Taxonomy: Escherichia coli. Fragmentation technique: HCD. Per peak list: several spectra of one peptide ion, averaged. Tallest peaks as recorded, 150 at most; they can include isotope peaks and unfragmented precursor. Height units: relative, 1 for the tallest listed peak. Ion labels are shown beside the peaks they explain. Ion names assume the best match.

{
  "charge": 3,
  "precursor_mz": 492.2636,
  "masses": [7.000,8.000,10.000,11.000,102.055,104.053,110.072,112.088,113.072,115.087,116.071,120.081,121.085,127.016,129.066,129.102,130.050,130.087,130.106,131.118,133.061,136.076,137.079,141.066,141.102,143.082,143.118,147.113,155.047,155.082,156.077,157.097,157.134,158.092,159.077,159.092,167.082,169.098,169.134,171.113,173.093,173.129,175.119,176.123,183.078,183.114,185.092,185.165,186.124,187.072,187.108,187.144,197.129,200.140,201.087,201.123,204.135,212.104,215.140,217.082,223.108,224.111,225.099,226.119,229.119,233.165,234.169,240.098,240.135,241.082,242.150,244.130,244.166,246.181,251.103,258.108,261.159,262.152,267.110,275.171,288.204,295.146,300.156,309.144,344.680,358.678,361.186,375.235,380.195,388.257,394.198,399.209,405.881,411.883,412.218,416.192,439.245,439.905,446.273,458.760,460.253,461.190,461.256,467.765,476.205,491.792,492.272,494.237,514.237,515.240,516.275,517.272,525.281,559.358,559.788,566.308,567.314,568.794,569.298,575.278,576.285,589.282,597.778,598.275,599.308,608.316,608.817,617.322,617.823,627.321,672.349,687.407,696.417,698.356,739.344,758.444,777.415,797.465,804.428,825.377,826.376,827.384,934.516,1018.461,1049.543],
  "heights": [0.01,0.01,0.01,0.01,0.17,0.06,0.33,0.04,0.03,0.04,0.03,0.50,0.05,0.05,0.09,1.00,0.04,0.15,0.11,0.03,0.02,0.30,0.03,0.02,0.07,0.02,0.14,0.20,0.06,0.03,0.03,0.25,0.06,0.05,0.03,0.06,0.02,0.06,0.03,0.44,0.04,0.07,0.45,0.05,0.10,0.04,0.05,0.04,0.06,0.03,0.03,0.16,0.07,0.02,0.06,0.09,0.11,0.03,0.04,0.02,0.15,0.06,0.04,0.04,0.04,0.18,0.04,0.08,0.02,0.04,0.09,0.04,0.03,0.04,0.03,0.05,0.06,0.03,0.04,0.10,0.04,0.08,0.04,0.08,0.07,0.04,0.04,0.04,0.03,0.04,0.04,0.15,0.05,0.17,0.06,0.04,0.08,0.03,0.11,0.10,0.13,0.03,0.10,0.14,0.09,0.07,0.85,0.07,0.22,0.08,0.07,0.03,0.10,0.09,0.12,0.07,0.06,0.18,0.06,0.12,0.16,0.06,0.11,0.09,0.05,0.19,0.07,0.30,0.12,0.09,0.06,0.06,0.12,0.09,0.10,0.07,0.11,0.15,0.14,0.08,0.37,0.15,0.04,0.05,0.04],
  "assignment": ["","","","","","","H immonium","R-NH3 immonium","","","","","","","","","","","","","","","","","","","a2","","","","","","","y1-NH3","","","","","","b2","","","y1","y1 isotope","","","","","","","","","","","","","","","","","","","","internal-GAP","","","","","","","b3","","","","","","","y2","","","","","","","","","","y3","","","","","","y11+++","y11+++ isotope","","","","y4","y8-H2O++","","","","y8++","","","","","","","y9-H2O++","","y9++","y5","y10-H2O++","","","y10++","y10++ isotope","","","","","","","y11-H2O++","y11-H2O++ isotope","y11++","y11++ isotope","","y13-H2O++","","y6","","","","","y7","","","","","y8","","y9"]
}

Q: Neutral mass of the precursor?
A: 1473.769 Da, calculated as (m/z − 1.00728) × 3.

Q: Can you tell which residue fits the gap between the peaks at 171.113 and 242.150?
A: The spacing of 71.037 matches alanine (A), whose residue mass is 71.037.

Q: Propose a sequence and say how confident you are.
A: LGAPSN[Deamidated]HTHLALSR, probability 0.99